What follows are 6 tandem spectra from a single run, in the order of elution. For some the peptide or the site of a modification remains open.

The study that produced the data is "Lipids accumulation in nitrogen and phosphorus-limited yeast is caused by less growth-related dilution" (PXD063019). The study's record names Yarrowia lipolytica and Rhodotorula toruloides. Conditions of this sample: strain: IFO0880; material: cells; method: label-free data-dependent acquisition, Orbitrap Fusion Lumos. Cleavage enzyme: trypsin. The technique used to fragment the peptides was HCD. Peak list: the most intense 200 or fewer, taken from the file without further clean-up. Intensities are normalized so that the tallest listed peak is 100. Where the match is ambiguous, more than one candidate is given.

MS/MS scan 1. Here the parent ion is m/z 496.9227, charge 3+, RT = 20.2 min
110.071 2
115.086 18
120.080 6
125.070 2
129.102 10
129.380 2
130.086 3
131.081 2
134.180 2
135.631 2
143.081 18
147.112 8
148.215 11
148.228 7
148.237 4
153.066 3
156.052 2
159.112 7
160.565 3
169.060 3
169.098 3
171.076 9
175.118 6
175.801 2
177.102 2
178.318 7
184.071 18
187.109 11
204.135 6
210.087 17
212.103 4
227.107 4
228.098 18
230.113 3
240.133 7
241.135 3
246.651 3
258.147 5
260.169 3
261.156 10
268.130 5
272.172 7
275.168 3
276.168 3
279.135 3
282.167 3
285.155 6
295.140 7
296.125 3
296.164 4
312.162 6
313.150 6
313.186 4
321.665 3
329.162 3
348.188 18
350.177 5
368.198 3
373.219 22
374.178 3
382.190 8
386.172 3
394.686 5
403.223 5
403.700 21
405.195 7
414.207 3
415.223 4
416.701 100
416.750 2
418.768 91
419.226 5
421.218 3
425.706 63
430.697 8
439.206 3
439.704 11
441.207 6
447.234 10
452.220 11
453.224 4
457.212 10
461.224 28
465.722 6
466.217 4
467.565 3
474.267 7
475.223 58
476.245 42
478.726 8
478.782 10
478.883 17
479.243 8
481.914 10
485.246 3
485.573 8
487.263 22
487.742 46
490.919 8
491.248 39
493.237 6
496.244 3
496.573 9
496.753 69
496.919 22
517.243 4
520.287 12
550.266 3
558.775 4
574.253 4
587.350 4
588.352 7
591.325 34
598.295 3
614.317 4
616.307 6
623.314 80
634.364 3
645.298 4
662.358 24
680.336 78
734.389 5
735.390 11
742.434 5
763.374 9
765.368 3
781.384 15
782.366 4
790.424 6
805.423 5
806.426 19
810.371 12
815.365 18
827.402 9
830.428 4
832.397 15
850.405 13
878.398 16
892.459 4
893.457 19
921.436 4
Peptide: TRYVAAQT[Dehydrated]ENPTR
Match confidence: 85%
Lower-ranked matches: another sequence or form (15%)
Molecular formula: C63H101N21O21 | Matched intensity: 15% | Residues whose order the peaks leave open: T1-Y3
Matched peaks:
175.118 → y1
276.168 → y2
296.164 → b5²⁺
350.177 → y6²⁺
373.219 → y3
405.195 → y7-H2O²⁺
414.207 → y7²⁺
421.218 → b3
441.207 → y8-NH3²⁺
485.246 → y9²⁺
487.263 → y4
490.919 → parent-H2O³⁺
491.248 → parent-NH3³⁺
493.237 → b9-NH3²⁺
520.287 → b4
550.266 → b10-NH3²⁺
558.775 → b10²⁺
591.325 → b5
598.295 → y5-H2O
616.307 → y5
634.364 → a6
662.358 → b6
790.424 → b7
810.371 → y7-NH3
827.402 → y7

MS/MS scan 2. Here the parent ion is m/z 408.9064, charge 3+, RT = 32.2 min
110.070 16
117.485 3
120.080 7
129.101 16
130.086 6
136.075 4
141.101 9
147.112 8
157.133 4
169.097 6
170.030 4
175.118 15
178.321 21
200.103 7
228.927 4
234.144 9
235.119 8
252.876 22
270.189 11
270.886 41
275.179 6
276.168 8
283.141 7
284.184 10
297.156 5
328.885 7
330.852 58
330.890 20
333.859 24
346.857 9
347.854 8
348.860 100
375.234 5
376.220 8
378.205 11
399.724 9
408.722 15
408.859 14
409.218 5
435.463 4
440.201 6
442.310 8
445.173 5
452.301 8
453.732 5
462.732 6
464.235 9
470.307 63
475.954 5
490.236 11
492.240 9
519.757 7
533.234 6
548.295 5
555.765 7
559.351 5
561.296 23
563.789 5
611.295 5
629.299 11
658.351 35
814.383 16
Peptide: LRLSPPGQAASK
Match confidence: 99%
Molecular formula: C53H93N17O16 | Matched intensity: 28% | Residues whose order the peaks leave open: L1-R2, L3-S4, G7-Q8
Matched peaks:
129.101 → y1-H2O
130.086 → y1-NH3
147.112 → y1
234.144 → y2
270.189 → b2
275.179 → b5-H2O²⁺
283.141 → int PGQ
284.184 → b5²⁺
376.220 → y4
378.205 → y8²⁺
442.310 → a4
452.301 → b4-H2O
470.307 → b4
561.296 → y6
658.351 → y7

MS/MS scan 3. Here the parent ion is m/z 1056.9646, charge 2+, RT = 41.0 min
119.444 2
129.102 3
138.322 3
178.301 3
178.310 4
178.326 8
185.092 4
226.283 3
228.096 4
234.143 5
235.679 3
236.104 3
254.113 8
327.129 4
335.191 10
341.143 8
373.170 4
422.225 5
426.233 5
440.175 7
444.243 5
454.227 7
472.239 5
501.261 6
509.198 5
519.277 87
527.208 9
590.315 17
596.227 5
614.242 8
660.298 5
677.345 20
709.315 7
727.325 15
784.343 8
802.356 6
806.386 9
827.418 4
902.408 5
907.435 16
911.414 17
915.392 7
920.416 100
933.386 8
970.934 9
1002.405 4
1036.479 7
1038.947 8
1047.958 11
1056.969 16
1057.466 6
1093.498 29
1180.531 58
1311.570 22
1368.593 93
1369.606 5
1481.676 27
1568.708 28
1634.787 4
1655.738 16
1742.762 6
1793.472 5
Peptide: N[Deamidated]GTPSSSLGMSGETESAPSTSK
Match confidence: 90%
Molecular formula: C83H137N23O39S | Matched intensity: 84% | Residues whose order the peaks leave open: N1-G2, S21-K22
Matched peaks:
129.102 → y1-H2O
185.092 → int PS
234.143 → y2
335.191 → y3
373.170 → int TPSS
422.225 → y4
440.175 → b5-H2O
472.239 → int PSSSL
501.261 → y5-H2O
519.277 → y5
527.208 → b6-H2O
590.315 → y6
614.242 → b7-H2O
677.345 → y7
727.325 → b8-H2O
784.343 → b9-H2O
802.356 → b9
806.386 → y8
907.435 → y9
911.414 → y19-H2O²⁺
915.392 → b10-H2O
920.416 → y19²⁺
970.934 → y20²⁺
1036.479 → y10
1047.958 → parent-H2O²⁺
1056.969 → parent²⁺
1057.466 → parent²⁺ iso1
1093.498 → y11
1180.531 → y12
1311.570 → y13
1368.593 → y14
1369.606 → y14 iso1
1481.676 → y15
1568.708 → y16
1655.738 → y17
1742.762 → y18

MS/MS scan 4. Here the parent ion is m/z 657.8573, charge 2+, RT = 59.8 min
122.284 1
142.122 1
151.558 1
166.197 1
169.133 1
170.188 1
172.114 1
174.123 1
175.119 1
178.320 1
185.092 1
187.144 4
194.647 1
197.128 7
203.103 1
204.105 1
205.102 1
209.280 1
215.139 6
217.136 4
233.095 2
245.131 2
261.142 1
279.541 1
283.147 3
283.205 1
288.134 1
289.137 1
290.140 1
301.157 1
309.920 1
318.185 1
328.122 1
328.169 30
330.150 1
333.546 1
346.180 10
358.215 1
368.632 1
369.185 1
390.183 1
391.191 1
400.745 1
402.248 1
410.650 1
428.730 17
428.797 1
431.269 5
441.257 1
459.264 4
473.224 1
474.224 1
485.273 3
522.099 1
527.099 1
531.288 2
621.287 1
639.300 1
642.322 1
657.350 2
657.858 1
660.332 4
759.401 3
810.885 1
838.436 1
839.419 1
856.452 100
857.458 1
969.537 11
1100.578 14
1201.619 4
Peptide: ITMLPVEEQVR
Match confidence: 99%
Molecular formula: C57H99N15O18S | Matched intensity: 89% | Residues whose order the peaks leave open: Q9-V10
Matched peaks:
175.119 → y1
187.144 → a2
197.128 → b2-H2O
205.102 → int TM-CO
215.139 → b2
217.136 → int ML-CO
233.095 → int TM
245.131 → int ML
318.185 → a3
328.169 → b3-H2O
346.180 → b3
402.248 → y3
428.730 → y7²⁺
431.269 → a4
441.257 → b4-H2O
459.264 → b4
485.273 → y8²⁺
531.288 → y4
642.322 → y5-H2O
657.858 → parent²⁺
660.332 → y5
759.401 → y6
838.436 → y7-H2O
839.419 → y7-NH3
856.452 → y7
857.458 → y7 iso1
969.537 → y8
1100.578 → y9
1201.619 → y10

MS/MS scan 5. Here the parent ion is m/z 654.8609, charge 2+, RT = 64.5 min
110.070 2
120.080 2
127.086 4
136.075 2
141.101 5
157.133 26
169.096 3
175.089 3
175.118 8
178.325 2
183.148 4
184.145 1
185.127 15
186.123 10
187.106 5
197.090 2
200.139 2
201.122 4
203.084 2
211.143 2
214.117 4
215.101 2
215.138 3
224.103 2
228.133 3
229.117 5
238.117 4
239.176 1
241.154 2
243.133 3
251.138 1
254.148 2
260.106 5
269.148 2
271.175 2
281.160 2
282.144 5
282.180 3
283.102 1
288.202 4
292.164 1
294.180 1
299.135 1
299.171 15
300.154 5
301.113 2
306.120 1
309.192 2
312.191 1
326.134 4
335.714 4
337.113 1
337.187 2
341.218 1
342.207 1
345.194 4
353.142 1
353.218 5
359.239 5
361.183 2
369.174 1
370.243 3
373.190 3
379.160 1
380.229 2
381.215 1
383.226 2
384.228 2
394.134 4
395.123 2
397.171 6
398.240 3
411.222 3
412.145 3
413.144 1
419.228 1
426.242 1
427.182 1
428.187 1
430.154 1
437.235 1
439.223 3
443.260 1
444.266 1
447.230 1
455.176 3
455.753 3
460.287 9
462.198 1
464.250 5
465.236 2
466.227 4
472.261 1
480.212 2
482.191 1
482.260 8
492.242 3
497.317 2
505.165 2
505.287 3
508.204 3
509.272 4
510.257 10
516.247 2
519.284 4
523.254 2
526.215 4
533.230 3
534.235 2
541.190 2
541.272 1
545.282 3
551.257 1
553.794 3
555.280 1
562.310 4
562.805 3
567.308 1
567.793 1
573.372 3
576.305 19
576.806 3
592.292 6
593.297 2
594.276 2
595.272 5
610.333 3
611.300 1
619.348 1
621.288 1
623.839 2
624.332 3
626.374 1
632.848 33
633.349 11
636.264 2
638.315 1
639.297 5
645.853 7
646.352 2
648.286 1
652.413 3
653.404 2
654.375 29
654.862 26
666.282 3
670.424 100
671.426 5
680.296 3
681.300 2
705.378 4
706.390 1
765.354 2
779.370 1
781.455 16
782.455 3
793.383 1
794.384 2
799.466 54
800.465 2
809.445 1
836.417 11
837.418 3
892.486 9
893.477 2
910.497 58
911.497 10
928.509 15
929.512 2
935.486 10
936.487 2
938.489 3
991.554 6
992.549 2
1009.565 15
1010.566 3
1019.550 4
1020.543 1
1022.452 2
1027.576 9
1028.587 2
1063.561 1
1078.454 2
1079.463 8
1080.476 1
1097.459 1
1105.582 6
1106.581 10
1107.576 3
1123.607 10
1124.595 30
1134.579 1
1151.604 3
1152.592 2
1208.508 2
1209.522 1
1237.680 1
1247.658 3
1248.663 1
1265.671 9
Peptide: ALN[Ammonia-loss]VEEPITALR
Match confidence: 70%
Lower-ranked matches: another sequence or form (30%)
Matched peaks:
157.133 → a2
169.096 → int N[Ammonia-loss]V-CO
175.118 → y1
183.148 → int PI-CO
185.127 → b2
197.090 → int N[Ammonia-loss]V
201.122 → int VE-CO
211.143 → int PI
215.138 → int IT
229.117 → int VE
254.148 → a3
271.175 → y2-NH3
282.144 → b3
288.202 → y2
294.180 → int PIT-H2O
312.191 → int PIT
326.134 → int N[Ammonia-loss]VE
335.714 → y6²⁺
353.218 → a4
359.239 → y3
381.215 → b4
383.226 → int PITA
443.260 → y4-NH3
455.176 → int N[Ammonia-loss]VEE
455.753 → y8-H2O²⁺
460.287 → y4
482.260 → a5
492.242 → b5-H2O
505.287 → y9-H2O²⁺
510.257 → b5
553.794 → y10-H2O²⁺
573.372 → y5
610.333 → y11-H2O²⁺
611.300 → a6
619.348 → y11²⁺
621.288 → b6-H2O
639.297 → b6
645.853 → parent-H2O²⁺
646.352 → parent-H2O²⁺ iso1
652.413 → y6-H2O
654.862 → parent²⁺
670.424 → y6
671.426 → y6 iso1
781.455 → y7-H2O
782.455 → y7-H2O iso1
799.466 → y7
800.465 → y7 iso1
910.497 → y8-H2O
911.497 → y8-H2O iso1
928.509 → y8
929.512 → y8 iso1
1009.565 → y9-H2O
1010.566 → y9-H2O iso1
1027.576 → y9
1028.587 → y9 iso1
1106.581 → y10-H2O
1107.576 → y10-H2O iso1
1124.595 → y10
1237.680 → y11

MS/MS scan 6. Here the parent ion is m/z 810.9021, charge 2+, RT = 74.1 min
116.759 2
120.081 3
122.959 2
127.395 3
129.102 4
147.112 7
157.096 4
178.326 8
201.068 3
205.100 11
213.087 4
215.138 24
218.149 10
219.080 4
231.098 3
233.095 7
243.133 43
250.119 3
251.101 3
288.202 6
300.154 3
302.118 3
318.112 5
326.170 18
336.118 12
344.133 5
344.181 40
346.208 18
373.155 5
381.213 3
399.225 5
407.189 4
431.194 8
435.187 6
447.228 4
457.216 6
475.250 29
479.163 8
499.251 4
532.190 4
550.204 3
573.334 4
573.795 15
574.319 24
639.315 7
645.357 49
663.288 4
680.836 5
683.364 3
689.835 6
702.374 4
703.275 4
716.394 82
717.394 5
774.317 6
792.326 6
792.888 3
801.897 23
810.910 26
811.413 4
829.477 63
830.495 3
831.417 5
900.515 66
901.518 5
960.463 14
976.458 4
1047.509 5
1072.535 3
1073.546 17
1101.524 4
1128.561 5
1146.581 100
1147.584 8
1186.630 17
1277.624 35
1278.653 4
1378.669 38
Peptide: LETM[Oxidation]C[Nethylmaleimide]ALAAVEGAAK with an M+2 precursor
Match confidence: 90%
Molecular formula: C68H115N17O24S2 | Matched intensity: 49% | Residues whose order the peaks leave open: L1-E2, G12-A13
Matched peaks:
129.102 → y1-H2O
147.112 → y1
213.087 → int ET-H2O
215.138 → a2
218.149 → y2
231.098 → int ET
243.133 → b2
300.154 → int AVE
326.170 → b3-H2O
344.181 → b3
346.208 → y4
475.250 → y5
574.319 → y6
645.357 → y7
716.394 → y8
717.394 → y8 iso1
829.477 → y9
900.515 → y10
901.518 → y10 iso1
1128.561 → y11